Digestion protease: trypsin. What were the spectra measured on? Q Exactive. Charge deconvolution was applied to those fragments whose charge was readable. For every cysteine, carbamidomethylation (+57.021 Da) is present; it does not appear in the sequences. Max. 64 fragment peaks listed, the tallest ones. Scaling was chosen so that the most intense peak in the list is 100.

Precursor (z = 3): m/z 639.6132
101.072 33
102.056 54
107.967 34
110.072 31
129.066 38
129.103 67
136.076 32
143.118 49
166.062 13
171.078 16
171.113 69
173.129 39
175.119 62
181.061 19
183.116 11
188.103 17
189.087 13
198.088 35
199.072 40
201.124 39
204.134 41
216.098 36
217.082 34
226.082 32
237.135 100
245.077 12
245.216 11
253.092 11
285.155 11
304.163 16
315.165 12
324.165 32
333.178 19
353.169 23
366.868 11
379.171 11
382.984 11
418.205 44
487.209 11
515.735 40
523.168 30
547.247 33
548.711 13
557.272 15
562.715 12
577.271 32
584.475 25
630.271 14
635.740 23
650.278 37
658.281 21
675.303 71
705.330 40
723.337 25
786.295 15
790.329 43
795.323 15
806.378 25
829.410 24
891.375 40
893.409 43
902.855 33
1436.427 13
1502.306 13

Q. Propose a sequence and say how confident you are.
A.
- VHSPSSQSSETDQENER (secure)

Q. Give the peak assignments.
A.
101.072 Imm-Q
102.056 Imm-E
110.072 Imm-H
175.119 y1
237.135 b2
304.163 y2
324.165 b3
353.169 b7-H2O^2
418.205 y3
547.247 y4
577.271 b6-H2O
658.281 y5-NH3
675.303 y5
705.330 b7-H2O
723.337 b7
790.329 y6
891.375 y7